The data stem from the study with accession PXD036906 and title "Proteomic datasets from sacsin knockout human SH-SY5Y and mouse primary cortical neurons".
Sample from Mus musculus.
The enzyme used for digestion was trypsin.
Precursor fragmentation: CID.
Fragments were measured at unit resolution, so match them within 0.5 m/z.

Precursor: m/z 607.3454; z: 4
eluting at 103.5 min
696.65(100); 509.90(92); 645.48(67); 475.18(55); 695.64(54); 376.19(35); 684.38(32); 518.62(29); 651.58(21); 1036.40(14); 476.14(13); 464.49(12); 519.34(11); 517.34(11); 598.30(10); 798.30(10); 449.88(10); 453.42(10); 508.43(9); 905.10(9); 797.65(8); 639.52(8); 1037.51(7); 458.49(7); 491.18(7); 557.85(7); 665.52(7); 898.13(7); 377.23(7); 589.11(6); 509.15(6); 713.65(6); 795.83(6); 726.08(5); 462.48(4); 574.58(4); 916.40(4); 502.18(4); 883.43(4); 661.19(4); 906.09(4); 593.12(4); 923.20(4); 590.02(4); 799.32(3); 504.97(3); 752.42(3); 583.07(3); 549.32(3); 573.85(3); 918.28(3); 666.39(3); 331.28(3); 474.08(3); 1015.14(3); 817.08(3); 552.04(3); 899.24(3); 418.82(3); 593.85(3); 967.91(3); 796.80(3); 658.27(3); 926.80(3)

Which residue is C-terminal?
It is lysine (K).

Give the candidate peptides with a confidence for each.
(tmt)-ELNSYSIPFLGSDISVVK(tmt)
Chance of being right: 99%
Not ruled out: none

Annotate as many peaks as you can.
y1 +K(tmt) at 376.19 | y2 +V at 475.18 | y4 +SV at 661.19 | y8^2 at 517.34 | y9^2 +L at 573.85 | y11^2 +PF at 695.64 | y12^2 +I at 752.42 | y13^2 +S at 795.83 | b7 at 1036.40 | b7^2 at 518.62 | y1 13C at 377.23 | y2 13C at 476.14 | b7 13C at 1037.51